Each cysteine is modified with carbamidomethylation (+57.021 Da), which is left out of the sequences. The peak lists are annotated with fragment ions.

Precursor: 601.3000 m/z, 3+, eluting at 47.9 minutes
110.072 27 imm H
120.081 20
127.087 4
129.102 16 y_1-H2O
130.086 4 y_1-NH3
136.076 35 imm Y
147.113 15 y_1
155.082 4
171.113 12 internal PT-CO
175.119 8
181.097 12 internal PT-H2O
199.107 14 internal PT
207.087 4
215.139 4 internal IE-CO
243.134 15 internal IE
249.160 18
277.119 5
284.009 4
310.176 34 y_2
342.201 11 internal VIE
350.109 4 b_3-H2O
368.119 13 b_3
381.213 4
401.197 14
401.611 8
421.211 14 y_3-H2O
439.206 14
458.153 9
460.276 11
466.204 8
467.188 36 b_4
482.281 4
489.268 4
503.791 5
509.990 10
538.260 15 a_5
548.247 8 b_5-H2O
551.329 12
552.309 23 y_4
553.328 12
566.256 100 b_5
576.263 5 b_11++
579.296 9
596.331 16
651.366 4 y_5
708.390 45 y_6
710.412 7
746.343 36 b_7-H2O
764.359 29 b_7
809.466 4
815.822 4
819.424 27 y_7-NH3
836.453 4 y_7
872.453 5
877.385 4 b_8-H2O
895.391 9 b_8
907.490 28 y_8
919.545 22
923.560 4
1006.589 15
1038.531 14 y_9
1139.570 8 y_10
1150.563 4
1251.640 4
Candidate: HN(+0.98)DVVPTMAQGVIEYK
ID confidence: 50%
Close rivals: HN(+0.98)DVVPTMAQGVLEYK, probability 50%

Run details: Source species: Homo sapiens. Proteins were subjected to digestion with trypsin. Note that fragmentation was by HCD.